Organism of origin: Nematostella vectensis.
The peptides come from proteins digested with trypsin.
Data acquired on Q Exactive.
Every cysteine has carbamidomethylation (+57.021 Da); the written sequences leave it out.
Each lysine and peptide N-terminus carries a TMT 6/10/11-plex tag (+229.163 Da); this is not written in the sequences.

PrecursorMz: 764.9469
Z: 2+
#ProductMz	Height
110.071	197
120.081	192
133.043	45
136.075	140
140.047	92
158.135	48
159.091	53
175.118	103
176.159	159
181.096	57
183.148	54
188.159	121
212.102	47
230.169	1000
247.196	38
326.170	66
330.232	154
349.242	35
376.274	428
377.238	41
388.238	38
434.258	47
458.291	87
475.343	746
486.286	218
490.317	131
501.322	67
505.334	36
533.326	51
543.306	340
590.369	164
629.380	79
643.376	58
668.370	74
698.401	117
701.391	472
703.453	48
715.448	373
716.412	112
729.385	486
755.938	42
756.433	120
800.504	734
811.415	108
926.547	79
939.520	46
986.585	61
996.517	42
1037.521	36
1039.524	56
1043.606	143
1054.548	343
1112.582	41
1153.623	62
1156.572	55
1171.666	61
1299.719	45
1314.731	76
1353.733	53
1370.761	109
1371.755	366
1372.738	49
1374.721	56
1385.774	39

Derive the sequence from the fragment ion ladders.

The precursor appears at m/z 764.9469 with charge 2+; its neutral mass is 1527.879 Da.

y-ion series, C-terminus onward, starting at 19.018 (water plus a proton):
y1 376.274: +357.256 = K(+229.16)
y2 475.343: +99.069 = V
y3 590.369: +115.026 = D
y4 703.453: +113.084 = L/I
y5 800.504: +97.051 = P
y6 986.585: +186.081 = W
y7 1043.606: +57.021 = G
y8 1171.666: +128.060 = Q
From the last y ion to the whole peptide (MH+): 357.22 = Q with the terminal +229.16

From a start of one proton (1.007), the b ions read from the N-terminal end:
b2 486.286: +485.279 = perhaps Q + Q, after taking off the terminal +229.16
b3 543.306: +57.020 = G
b4 729.385: +186.079 = W
b6 939.520: +210.135 = a gap that fits L/I + P (order open)
b7 1054.548: +115.028 = D
b8 1153.623: +99.075 = V
The whole peptide (MH+ - H2O) lies 357.25 above the last b ion, matching K(+229.16)

Match: QQGWPLDVK, calculated mass 1527.882 Da. The steps do not tell L from I, so the letters chosen there are not shown by the ladders.

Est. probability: 0.99
Peaks accounted for:
- imm. W, 159.09
- cleaved tag, 230.17
- internal PLD, 326.17
- a1, 330.23
- y1, 376.27
- a2, 458.29
- y2, 475.34
- b2, 486.29
- b3, 543.31
- y3, 590.37
- a4, 701.39
- y4, 703.45
- b4, 729.39
- precursor-18(2+), 755.94
- precursor-17(2+), 756.43
- y5, 800.50
- b6, 939.52
- y6, 986.59
- b7-17, 1037.52
- y7, 1043.61
- b7, 1054.55
- b8, 1153.62
- y8, 1171.67